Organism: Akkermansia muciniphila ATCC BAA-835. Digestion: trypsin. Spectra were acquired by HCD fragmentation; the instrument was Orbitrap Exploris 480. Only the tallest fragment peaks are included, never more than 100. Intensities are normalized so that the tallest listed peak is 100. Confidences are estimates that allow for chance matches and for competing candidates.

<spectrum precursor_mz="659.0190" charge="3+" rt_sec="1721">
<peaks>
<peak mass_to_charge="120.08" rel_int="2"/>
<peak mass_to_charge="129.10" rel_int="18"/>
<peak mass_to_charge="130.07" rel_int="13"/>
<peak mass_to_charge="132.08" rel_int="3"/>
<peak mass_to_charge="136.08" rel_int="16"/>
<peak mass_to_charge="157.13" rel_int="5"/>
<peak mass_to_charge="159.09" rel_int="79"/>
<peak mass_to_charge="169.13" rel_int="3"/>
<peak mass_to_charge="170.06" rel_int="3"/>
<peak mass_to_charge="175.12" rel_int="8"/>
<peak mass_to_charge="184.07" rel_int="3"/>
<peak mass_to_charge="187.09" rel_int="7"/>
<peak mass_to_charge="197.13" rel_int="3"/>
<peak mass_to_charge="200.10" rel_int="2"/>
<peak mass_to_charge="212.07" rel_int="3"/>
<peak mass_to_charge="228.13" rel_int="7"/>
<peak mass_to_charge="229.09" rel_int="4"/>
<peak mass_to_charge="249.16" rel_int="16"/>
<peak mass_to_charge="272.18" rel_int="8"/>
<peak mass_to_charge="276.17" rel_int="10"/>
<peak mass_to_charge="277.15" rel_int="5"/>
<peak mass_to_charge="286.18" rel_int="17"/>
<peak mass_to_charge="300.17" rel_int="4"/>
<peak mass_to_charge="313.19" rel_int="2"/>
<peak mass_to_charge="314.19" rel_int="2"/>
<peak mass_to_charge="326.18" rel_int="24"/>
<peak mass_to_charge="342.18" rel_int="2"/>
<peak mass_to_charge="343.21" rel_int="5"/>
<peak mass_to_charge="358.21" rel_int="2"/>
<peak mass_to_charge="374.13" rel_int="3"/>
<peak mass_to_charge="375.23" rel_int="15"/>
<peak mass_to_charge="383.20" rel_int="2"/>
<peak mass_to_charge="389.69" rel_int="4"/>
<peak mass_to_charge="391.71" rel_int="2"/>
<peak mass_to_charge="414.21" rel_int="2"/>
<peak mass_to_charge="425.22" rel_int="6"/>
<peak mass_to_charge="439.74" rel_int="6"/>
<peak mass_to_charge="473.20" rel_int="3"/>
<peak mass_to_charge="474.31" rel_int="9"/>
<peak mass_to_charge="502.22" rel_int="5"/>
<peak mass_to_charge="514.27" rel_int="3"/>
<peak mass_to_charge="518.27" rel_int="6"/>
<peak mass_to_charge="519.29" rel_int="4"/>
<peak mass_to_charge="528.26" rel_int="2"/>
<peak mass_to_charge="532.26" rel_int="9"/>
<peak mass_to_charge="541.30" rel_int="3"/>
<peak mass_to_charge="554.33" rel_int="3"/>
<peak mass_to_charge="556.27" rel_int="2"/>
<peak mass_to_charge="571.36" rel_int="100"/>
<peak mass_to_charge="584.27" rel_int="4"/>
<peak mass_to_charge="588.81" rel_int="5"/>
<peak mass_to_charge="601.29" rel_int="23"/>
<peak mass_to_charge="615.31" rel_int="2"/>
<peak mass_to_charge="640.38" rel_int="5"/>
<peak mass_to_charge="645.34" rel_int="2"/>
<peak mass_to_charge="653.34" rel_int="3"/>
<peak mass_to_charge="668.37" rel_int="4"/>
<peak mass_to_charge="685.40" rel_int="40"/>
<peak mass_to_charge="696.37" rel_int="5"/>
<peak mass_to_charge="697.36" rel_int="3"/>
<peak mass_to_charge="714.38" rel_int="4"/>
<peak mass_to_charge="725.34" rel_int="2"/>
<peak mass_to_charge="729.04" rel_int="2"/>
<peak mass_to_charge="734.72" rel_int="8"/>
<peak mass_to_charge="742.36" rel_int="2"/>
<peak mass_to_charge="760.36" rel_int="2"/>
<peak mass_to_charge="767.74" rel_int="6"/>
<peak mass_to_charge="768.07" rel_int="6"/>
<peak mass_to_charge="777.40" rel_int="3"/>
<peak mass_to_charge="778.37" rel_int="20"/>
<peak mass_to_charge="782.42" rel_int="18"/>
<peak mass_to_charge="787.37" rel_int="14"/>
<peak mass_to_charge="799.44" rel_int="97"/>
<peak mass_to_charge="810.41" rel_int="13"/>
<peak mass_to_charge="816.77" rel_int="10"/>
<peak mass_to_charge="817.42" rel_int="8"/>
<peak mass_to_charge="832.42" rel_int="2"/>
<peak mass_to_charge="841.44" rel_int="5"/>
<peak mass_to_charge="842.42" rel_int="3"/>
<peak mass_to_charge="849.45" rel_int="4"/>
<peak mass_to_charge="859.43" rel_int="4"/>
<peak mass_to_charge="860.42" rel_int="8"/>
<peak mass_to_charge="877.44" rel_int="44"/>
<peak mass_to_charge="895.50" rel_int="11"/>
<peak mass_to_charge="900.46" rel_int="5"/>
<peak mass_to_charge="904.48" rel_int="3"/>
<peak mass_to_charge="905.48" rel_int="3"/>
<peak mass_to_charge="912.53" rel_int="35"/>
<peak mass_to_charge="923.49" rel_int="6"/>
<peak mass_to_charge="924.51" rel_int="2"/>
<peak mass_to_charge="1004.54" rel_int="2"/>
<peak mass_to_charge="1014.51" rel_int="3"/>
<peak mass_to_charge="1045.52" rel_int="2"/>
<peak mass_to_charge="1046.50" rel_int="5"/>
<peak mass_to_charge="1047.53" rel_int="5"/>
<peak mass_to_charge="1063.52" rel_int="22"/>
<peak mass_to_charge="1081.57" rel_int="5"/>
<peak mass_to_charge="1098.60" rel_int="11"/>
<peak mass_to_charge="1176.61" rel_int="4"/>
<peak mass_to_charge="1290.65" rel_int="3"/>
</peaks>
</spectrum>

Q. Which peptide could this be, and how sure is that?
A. YLKNGSDVWLNNPVVTR [99%]

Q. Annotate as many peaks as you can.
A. [(571.36, "y(5)"), (799.44, "y(7)"), (159.09, "imm. W"), (877.44, "b(8)"), (685.40, "y(6)"), (912.53, "y(8)"), (1063.52, "b(9)"), (778.37, "b(7)"), (782.42, "y(7)-NH3"), (286.18, "y(5)^2"), (136.08, "imm. Y"), (249.16, "a(2)"), (375.23, "y(3)"), (895.50, "y(8)-NH3"), (1098.60, "y(9)"), (276.17, "y(2)"), (532.26, "b(9)^2"), (474.31, "y(4)"), (175.12, "y(1)"), (272.18, "WL-CO internal"), (860.42, "b(8)-NH3"), (228.13, "LN internal"), (277.15, "b(2)"), (1081.57, "y(9)-NH3"), (1046.50, "b(9)-NH3"), (343.21, "y(6)^2"), (588.81, "b(10)^2"), (841.44, "b(15)-H2O^2"), (859.43, "b(8)-H2O"), (229.09, "NN internal"), (300.17, "WL internal"), (1176.61, "b(10)"), (389.69, "b(7)^2"), (668.37, "y(6)-NH3"), (519.29, "b(4)"), (849.45, "a(8)"), (169.13, "PV-CO internal"), (554.33, "y(5)-NH3"), (541.30, "y(9)-NH3^2"), (653.34, "p-NH3^3"), (374.13, "NGSD internal"), (197.13, "PV internal"), (1290.65, "b(11)"), (391.71, "y(7)-NH3^2"), (645.34, "b(6)-H2O"), (1045.52, "b(9)-H2O"), (742.36, "b(13)-H2O^2"), (760.36, "b(7)-H2O"), (414.21, "WLN internal"), (342.18, "LNN internal"), (358.21, "y(3)-NH3"), (528.26, "WLNN internal")]